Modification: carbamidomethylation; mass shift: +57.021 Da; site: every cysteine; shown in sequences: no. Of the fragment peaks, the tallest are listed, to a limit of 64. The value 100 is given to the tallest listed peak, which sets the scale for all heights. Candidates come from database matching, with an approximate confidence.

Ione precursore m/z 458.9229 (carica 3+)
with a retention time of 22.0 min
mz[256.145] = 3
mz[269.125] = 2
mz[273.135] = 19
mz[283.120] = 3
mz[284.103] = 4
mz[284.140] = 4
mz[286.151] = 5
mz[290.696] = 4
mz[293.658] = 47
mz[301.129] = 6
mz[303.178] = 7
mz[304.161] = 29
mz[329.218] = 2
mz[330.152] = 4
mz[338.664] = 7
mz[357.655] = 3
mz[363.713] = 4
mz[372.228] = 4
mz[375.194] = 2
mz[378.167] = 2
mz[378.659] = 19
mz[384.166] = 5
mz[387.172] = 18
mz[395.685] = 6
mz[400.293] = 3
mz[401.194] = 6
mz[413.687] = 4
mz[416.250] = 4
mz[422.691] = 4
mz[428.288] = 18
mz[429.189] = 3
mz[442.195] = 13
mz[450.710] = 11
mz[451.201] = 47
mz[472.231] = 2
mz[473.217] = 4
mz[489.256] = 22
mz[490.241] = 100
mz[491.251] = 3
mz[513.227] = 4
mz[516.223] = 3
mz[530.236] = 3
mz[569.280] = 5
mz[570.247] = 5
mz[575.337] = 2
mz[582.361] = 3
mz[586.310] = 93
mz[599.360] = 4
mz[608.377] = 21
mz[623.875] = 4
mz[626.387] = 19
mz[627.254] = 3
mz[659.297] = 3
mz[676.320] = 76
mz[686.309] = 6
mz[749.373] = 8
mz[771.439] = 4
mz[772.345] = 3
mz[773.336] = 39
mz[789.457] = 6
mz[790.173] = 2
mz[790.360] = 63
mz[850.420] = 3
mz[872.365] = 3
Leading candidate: KTVVPTYPWQR
Match probability: 0.99
Chemical formula: C65H99N17O16; Theoretical neutral mass: 1373.7456 Da; Share of listed intensity explained: 32%; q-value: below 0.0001; Protein match: Polyketide synthase type I (MXAN_4300, Q1D4E8); Residues: 797-807
Peaks accounted for:
303.178 → y2+
489.256 → y3+
586.310 → y4+
293.658 → y4++
749.373 → y5+
375.194 → y5++
850.420 → y6+
329.218 → b3+
428.288 → b4+
626.387 → b6+
789.457 → b7+
286.151 → y2-NH3+
472.231 → y3-NH3+
569.280 → y4-NH3+
608.377 → b6-H2O+
771.439 → b7-H2O+
400.293 → a4+

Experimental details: The analysed material came from Myxococcus xanthus DK 1622. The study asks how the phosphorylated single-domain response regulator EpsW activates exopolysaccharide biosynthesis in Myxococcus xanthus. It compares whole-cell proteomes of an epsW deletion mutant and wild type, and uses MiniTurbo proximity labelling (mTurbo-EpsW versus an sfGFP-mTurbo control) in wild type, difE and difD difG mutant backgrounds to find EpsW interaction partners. Experimental condition: strain: DK1622 background; material: cells. The digestion used trypsin. Instrument: Orbitrap Exploris 480, HCD.